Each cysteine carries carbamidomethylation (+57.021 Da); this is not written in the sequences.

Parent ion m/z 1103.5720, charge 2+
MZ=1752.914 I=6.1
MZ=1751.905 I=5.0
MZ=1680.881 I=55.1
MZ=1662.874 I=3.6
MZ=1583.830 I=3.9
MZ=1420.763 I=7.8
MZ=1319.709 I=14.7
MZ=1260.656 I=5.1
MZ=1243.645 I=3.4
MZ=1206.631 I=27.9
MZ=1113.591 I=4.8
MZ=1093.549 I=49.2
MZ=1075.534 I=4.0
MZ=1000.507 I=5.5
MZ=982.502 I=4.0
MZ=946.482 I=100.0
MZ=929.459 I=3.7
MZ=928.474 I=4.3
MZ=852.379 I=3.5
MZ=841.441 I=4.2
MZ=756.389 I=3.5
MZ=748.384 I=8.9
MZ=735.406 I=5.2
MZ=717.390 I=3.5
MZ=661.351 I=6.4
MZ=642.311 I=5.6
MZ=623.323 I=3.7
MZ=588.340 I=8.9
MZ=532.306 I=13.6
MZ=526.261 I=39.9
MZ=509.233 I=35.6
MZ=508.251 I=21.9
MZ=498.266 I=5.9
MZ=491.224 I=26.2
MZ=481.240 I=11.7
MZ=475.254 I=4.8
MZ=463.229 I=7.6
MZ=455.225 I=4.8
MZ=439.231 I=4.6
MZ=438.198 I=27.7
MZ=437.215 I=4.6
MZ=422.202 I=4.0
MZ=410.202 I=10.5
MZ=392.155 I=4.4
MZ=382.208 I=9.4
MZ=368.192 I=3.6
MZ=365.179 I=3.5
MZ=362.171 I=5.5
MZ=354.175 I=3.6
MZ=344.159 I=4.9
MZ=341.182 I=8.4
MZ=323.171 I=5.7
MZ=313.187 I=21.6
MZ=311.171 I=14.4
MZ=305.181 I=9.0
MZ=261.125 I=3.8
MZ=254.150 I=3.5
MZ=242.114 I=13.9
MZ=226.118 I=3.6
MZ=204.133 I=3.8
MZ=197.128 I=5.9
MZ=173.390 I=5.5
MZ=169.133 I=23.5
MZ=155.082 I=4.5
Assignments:
mz,ion
946.482,y10
1680.881,y16
1093.549,y11
526.261,b6
509.233,b6-NH3
1206.631,y12
438.198,b5-NH3
169.133,int(PV-CO)
508.251,b6-H2O
313.187,a4
1319.709,y13
311.171,int(PVN)
242.114,b3
532.306,y6
382.208,int(PVNA)
305.181,y3
588.340,int(PYTLL)
748.384,y8
341.182,b4
1420.763,y14
661.351,y7
1752.914,y17 13C
498.266,a6
197.128,int(PV)
323.171,b4-H2O
1000.507,b10
362.171,int(PYT)
735.406,int(PYTLLF)
1260.656,b12
1751.905,y17
344.159,int(PYT-H2O)
1113.591,b11
455.225,b5
475.254,int(PYTL)
437.215,b5-H2O
155.082,int(GP)
928.474,y10-H2O
982.502,b10-H2O
1075.534,y11-H2O
1583.830,y15
204.133,y2
261.125,int(PY)
929.459,y10-NH3
1662.874,y16-H2O
368.192,int(GPVN)
254.150,int(GPV)
1243.645,b12-NH3
Ranking:
* SGPVNAPYTLLFPTSEGGLTGK (0.99)
PTMs: none
Molecular formula: C100H156N24O32
Matched intensity: 85%
Cleavages seen: 15 of 21
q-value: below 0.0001
Neutral mass: 2205.129 Da

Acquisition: Recorded for this sample: organism: human gut microbiota; material: fecal microbes (stool). For digestion, trypsin was used. Spectra from Orbitrap Fusion, fragmentation method HCD.